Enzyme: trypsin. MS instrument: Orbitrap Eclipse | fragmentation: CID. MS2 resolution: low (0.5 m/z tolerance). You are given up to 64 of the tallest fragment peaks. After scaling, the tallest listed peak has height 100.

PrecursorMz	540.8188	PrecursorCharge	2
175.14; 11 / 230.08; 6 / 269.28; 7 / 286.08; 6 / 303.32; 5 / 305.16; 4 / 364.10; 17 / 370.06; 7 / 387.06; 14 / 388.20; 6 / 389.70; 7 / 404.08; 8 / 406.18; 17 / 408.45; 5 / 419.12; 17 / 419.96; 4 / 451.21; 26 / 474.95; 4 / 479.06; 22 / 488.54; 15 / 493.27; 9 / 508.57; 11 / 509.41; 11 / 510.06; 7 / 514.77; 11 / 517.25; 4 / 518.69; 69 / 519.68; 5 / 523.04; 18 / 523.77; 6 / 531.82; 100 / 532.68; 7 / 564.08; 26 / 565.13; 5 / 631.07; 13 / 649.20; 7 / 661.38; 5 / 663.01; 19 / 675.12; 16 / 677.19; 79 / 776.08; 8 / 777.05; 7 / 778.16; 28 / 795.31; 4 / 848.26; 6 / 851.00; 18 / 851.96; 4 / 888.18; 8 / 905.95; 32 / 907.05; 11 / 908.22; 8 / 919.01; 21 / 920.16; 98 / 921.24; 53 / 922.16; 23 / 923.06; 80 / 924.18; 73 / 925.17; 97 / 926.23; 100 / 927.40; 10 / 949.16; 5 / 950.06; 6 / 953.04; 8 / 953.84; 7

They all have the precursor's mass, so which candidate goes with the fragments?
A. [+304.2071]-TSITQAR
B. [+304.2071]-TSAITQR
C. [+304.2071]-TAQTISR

Candidate B, [+304.2071]-TSAITQR. b and y ions matched to peaks: 5 for A, 10 for B and 3 for C.

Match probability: 98%
Explained peaks: 387.06 y(3)-NH3+, 404.08 y(3)+, 406.18 b(1)+, 517.25 y(4)+, 531.82 prec-H2O++, 564.08 b(3)+, 565.13 b(3)+ iso1, 649.20 a(4)+, 675.12 y(6)+, 677.19 b(4)+, 778.16 b(5)+